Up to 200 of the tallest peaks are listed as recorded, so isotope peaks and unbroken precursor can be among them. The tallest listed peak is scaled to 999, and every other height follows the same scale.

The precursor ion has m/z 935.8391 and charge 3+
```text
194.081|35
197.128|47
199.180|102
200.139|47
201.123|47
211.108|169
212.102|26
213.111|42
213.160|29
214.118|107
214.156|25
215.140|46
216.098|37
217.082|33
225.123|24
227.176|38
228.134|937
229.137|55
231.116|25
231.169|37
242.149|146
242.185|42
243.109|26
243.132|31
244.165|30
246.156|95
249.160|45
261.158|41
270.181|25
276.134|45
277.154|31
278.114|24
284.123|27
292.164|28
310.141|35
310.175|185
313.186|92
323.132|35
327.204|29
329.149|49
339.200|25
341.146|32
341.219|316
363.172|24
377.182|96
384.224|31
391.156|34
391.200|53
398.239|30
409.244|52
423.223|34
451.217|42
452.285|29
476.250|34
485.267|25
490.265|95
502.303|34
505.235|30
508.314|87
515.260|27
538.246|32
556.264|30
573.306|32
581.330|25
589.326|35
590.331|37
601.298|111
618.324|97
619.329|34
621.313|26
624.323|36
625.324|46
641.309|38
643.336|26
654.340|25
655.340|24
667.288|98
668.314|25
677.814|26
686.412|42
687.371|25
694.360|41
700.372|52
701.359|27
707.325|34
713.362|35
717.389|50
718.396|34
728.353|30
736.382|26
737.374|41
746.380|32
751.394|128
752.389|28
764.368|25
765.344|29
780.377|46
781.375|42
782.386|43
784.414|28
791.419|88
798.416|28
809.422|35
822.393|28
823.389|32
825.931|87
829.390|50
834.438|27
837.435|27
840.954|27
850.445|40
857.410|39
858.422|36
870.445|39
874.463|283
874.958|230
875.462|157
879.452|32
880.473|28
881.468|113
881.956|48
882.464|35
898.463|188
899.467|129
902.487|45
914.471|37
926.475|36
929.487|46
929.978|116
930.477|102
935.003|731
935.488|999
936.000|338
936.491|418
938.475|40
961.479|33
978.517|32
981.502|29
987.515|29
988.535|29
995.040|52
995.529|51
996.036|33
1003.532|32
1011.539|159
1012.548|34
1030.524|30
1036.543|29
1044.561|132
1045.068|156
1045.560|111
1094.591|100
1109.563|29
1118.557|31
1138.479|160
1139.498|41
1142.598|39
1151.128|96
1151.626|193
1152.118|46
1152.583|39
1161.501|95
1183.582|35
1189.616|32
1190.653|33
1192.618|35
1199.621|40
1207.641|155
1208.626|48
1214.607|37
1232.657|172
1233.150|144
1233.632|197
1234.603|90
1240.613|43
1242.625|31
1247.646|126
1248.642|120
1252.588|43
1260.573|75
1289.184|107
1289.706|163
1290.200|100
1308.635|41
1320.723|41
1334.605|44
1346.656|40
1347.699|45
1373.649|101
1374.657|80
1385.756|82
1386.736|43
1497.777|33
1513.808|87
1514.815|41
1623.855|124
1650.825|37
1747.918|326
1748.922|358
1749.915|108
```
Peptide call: VQLYNVVLQPHQNFLLFGADVVYK selected as M+1
Confidence: 0.90
Mods: none
Calculated mass: 2803.5061 Da
Share of listed intensity explained: 47%
Bond coverage: 19 of 23
Species: Homo sapiens
Interpreted peaks:
  199.180 internal-LL-CO
  200.139 a2
  211.108 b2-NH3
  213.160 internal-VL
  214.118 internal-NV
  214.156 internal-QL-CO
  227.176 internal-LL
  228.134 b2
  229.137 b2 iso1
  242.149 internal-QL
  243.109 internal-QN
  249.160 internal-LY-CO
  261.158 internal-FL
  276.134 internal-FGA
  277.154 internal-LY
  278.114 internal-YN
  292.164 y2-H2O
  310.175 y2
  313.186 internal-NVV
  339.200 internal-LQP
  341.219 b3
  377.182 internal-YNV
  391.200 internal-LYN
  409.244 y3
  476.250 internal-YNVV
  490.265 internal-LYNV
  508.314 y4
  590.331 a5
  601.298 b5-NH3
  618.324 b5
  619.329 b5 iso1
  700.372 b6-NH3
  717.389 b6
  718.396 b6 iso1
  737.374 internal-PHQNFL
  751.394 y7
  825.931 y14++
  840.954 b14++
  874.463 y15++
  874.958 y15++ iso1
  875.462 y15++ iso2
  898.463 y8
  899.467 y8 iso1
  902.487 y23+++
  929.487 y16-H2O++
  929.978 y16-NH3++
  930.477 y16-NH3++ iso1
  938.475 y16++
  995.040 y17++
  1011.539 y9
  1012.548 y9 iso1
  1044.561 y18++
  1045.068 y18++ iso1
  1142.598 y20-NH3++
  1151.128 y20++
  1151.626 y20++ iso1
  1152.118 y20++ iso2
  1189.616 b21-H2O++
  1232.657 y21++
  1233.150 y21++ iso1
  1289.184 y22++
  1320.723 b23-H2O++
  1385.756 y12
  1513.808 y13
  1514.815 y13 iso1
  1747.918 y15
  1748.922 y15 iso1
  1749.915 y15 iso2

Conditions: Source organism: Homo sapiens. Recorded for this sample: material: lung tissue; clinical group: lung adenocarcinoma tumor; method: nanoLC-MS/MS, Q Exactive Plus, data-dependent, label-free. Proteins were cut into peptides with trypsin. Precursor fragmentation: HCD.